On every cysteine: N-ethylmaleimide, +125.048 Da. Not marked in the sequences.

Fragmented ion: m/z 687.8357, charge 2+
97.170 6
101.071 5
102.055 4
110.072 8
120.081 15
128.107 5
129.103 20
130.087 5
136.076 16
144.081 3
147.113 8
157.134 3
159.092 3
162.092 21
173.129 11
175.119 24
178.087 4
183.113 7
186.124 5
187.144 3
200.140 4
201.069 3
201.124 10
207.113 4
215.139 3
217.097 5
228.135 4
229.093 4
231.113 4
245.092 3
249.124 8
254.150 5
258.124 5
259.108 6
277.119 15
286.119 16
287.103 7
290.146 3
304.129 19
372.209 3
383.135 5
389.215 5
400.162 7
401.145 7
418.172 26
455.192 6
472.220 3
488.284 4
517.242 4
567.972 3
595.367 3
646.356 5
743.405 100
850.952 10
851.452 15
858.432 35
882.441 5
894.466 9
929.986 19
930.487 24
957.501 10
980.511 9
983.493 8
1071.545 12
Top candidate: [Acetyl]-FNNVDPGTVVDR
Confidence: leaning
What each peak is:
imm. F: 120.08
a1: 162.09
internal-TV-CO: 173.13
y1: 175.12
internal-TV-H2O: 183.11
internal-TV: 201.12
internal-NN: 229.09
b2-H2O: 286.12
b2-NH3: 287.10
y2: 290.15
b2: 304.13
y7^2+: 372.21
y3: 389.22
b3-H2O: 400.16
b3-NH3: 401.15
b3: 418.17
y4: 488.28
b4: 517.24
y6: 646.36
y7: 743.41
y8: 858.43
y9: 957.50
y10: 1071.55

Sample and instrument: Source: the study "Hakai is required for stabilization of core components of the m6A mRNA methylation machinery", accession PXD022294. The sample is from Drosophila melanogaster. The study asks how the E3 ubiquitin ligase Hakai contributes to the m6A mRNA methyltransferase complex in Drosophila S2R+ cells. Proteome analyses compared Hakai-depleted cells with lacZ dsRNA control cells using SILAC forward and reverse label swaps, and label-free proteomes were acquired for control knockdowns. Sample conditions: strain: S2R+; material: cells; genotype: control knockdown (lacZ dsRNA). Digested with trypsin. Precursors were fragmented using HCD; instrument: Q Exactive Plus.